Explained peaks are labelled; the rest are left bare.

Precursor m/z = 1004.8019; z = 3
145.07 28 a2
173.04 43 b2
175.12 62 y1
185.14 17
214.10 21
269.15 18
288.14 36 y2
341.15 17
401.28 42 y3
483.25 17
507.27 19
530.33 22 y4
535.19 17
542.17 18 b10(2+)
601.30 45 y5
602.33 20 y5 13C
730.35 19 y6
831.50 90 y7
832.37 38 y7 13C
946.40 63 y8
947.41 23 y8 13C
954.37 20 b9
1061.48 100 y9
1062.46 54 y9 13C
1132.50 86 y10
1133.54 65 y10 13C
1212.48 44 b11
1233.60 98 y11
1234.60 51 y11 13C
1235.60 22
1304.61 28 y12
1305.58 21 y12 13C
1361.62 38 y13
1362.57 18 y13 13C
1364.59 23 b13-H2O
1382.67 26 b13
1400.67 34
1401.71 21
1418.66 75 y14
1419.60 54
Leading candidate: TASSETTM(ox)EEELGLVGGATADDTEAELIR
Estimated confidence: near certain
Not ruled out: none found
PTMs: oxidation on M8
Precursor error: +2.4 ppm
Share of listed intensity explained: 83%
Protein match: Condensin complex subunit 1 (Ncapd2, Q8K2Z4)
Position in protein: 959-987
Protein's organism: Mus musculus
Stretches of unproven order: T1-A2, S3-E9, L12-G13, L14-V15

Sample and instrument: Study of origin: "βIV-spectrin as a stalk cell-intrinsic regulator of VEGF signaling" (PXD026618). The specimen is from Mus musculus. Data acquired on Orbitrap Fusion Lumos. Fragment masses are of low resolution, good to about 0.5 m/z.